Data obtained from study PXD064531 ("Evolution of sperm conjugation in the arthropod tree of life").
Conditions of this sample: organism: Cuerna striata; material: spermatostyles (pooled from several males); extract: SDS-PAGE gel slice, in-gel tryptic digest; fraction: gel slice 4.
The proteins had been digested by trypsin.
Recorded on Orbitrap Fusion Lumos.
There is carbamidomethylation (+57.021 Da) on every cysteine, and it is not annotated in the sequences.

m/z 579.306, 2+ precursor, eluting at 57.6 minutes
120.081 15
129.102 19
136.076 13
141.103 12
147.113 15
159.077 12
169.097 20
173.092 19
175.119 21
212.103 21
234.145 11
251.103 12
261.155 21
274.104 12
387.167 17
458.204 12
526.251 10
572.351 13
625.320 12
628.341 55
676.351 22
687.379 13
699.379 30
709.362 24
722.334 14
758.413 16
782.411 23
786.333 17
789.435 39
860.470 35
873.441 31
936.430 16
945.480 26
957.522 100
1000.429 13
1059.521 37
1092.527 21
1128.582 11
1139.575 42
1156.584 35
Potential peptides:
* AEPAIDEVVSK, probability 0.99
Molecular formula: C50H84N12O19
Theoretical neutral mass: 1156.5976 Da
Cleavages seen: 6 of 10
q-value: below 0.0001
Protein match: Thioredoxin domain-containing protein 17 (g.16928, A0A1B6GSX8)
Position in protein: 49-59
Residues the ladder does not order: A1-E2, D6-V9
Labelled peaks: y1-H2O = 129.102, y1 = 147.113, a2 = 173.092, y2 = 234.145, int PAIDE = 526.251, int PAIDEV = 625.320, y6 = 676.351, y7 = 789.435, y8 = 860.470, y9 = 957.522